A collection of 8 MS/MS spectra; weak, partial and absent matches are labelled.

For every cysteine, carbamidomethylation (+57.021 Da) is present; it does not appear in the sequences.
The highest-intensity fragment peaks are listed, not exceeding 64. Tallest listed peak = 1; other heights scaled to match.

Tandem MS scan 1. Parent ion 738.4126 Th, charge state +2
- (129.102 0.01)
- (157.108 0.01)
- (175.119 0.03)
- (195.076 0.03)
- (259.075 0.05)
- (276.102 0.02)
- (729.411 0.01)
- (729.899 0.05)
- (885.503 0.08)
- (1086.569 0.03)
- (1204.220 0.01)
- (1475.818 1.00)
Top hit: RALSGISSTVLSER
Conf.: 60%
Close rivals: none close
Annotated peaks:
- p, 1475.818
- p-NH3++, 729.899
- y1, 175.119
- y1-H2O, 157.108
- p-H2O++, 729.411

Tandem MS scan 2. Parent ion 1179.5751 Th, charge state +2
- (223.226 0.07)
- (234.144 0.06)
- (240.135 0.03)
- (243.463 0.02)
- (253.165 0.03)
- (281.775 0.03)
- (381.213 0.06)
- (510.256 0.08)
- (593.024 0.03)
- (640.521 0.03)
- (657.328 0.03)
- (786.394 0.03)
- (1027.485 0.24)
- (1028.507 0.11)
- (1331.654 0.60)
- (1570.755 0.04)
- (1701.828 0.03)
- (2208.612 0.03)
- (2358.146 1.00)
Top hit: LRPTQSELGAYDPAAMFEFSK
Conf.: 90%
Close rivals: none close
Cleavages seen: 5 of 20
Annotated peaks:
- p, 2358.146
- b12, 1331.654
- y9, 1027.485
- y4, 510.256
- y3, 381.213
- y2, 234.144
- b16, 1701.828
- y5, 657.328
- b2-NH3, 253.165
- int. PAA, 240.135

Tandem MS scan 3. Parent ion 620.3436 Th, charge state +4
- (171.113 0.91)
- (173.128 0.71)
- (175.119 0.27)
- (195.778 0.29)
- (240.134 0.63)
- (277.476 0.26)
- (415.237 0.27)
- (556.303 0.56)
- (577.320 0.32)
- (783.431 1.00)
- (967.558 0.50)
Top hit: VASIPPLTKEEFAQAINILMHR
Conf.: 60%
Close rivals: none close
Annotated peaks:
- y6, 783.431
- b2, 171.113
- b3-H2O, 240.134
- y4, 556.303
- y8, 967.558
- y1, 175.119

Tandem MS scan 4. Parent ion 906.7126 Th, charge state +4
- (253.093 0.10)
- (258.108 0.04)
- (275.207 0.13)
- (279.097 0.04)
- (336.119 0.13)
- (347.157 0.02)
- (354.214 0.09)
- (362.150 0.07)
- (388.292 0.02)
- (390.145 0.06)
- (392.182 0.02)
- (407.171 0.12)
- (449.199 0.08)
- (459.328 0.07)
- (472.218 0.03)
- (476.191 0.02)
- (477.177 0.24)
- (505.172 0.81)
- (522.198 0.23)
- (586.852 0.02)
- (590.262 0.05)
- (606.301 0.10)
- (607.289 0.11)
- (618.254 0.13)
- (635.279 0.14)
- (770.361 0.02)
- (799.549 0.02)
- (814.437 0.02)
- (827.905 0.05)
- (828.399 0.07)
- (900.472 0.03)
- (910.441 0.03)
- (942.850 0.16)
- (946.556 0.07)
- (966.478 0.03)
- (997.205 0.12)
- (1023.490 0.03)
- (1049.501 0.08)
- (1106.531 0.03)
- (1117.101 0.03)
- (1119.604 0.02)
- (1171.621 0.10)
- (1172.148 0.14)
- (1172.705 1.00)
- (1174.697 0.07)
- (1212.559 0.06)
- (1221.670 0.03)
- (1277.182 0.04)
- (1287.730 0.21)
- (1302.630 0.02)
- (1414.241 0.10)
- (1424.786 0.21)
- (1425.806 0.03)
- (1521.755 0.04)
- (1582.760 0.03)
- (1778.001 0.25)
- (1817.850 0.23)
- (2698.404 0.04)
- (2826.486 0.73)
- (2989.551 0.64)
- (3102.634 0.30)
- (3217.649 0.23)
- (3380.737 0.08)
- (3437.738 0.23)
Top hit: WGYDLYGAEQVGHQELPQKHDPEFLQVALKK
Conf.: 99%
Close rivals: none close
Cleavages seen: 17 of 30
Annotated peaks:
- y10, 1172.705
- y25, 2826.486
- y26, 2989.551
- y27, 3102.634
- y15, 1778.001
- y30, 3437.738
- b4, 522.198
- y28, 3217.649
- y12, 1424.786
- y11, 1287.730
- b5, 635.279
- y2, 275.207
- int. GYD, 336.119
- b3, 407.171
- a5, 607.289
- int. HD, 253.093
- y20++, 1171.621
- int. PQKHD, 606.301
- int. PQK, 354.214
- y29, 3380.737
- int. GYDL, 449.199
- y4, 459.328
- y23, 2698.404
- int. EQ, 258.108
- int. YD, 279.097
- y10++, 586.852
- int. YDL, 392.182
- y7, 799.549
- y21+++, 814.437
- y3, 388.292

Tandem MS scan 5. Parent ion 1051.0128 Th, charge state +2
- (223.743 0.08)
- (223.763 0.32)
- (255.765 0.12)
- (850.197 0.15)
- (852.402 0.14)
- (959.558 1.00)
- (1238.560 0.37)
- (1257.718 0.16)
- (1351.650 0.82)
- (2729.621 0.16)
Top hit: NLFDFIIFDEASQSAVER
Conf.: 60%
Close rivals: none close
Annotated peaks:
- y12, 1351.650
- y11, 1238.560

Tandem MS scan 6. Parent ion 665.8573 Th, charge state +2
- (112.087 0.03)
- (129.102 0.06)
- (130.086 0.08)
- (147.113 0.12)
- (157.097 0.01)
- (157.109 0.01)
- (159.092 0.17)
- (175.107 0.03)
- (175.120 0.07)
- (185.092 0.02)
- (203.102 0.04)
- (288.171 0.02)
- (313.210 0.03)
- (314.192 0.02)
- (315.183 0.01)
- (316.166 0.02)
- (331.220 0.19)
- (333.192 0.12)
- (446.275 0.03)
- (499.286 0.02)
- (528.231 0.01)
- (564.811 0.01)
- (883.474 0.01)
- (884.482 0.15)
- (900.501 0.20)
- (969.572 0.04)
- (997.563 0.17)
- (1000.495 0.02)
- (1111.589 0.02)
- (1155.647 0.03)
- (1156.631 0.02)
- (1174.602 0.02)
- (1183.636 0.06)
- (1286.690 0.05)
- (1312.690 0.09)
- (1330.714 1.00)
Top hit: TTLDNLNLDRR
Conf.: 90%
Close rivals: none close
Cleavages seen: 4 of 10
Annotated peaks:
- p, 1330.714
- y7, 900.501
- y2, 331.220
- y1, 175.120
- b2, 203.102
- Imm-R-NH3, 112.087
- y2-H2O, 313.210
- a2, 175.107
- y2-NH3, 314.192
- b9, 1000.495
- b2-H2O, 185.092
- y9-NH3, 1111.589
- y7-NH3, 883.474
- y9++, 564.811
- y1-H2O, 157.109
- b5-NH3, 528.231

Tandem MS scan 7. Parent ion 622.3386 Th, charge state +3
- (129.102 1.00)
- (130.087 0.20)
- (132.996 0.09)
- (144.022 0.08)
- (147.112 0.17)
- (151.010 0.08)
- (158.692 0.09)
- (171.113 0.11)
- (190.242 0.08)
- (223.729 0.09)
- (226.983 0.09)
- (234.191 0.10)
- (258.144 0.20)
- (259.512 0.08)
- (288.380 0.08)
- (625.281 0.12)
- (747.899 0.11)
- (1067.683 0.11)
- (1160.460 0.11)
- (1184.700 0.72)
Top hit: LGSLKVTGQEVKDAYEK
Conf.: 90%
Close rivals: none close
Cleavages seen: 5 of 16
Annotated peaks:
- y1-H2O, 129.102
- b3, 258.144
- y1-NH3, 130.087
- y1, 147.112
- y5, 625.281
- b2, 171.113
- y13++, 747.899

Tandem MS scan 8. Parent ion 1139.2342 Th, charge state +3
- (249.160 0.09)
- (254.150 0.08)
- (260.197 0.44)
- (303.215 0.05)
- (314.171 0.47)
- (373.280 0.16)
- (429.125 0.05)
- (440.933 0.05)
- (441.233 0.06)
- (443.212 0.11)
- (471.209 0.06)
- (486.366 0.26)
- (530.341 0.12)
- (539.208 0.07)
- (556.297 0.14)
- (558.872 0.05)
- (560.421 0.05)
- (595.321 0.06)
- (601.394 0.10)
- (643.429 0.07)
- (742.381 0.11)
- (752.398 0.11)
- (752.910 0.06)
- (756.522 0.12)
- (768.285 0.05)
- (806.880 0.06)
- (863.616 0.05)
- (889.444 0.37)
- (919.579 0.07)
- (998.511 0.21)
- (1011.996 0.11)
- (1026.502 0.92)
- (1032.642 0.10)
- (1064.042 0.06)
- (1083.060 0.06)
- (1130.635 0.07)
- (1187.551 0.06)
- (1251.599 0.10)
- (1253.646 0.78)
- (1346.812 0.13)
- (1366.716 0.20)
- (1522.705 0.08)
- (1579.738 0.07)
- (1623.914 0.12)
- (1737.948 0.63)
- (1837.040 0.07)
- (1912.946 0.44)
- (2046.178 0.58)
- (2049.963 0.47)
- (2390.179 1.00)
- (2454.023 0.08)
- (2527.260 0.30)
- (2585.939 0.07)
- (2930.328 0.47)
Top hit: LAELEWFHPIQSSSASEHINPYYDDLLLK
Conf.: 90%
Close rivals: none close
Cleavages seen: 12 of 28
Annotated peaks:
- y21, 2390.179
- b8, 1026.502
- y10, 1253.646
- b18, 2049.963
- b25, 2930.328
- b3, 314.171
- y2, 260.197
- b7, 889.444
- y22, 2527.260
- y4, 486.366
- a8, 998.511
- y11, 1366.716
- y3, 373.280
- b5, 556.297
- int. AELE, 443.212
- y12++, 752.398
- b6, 742.381
- y5, 601.394

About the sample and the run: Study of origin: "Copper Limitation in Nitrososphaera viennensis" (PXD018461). Organism of origin: Nitrososphaera viennensis EN76. The digest was prepared with trypsin. The instrument in this experiment was Q Exactive Plus. Fragment peaks have been charge-reduced to 1+ wherever their charge could be determined.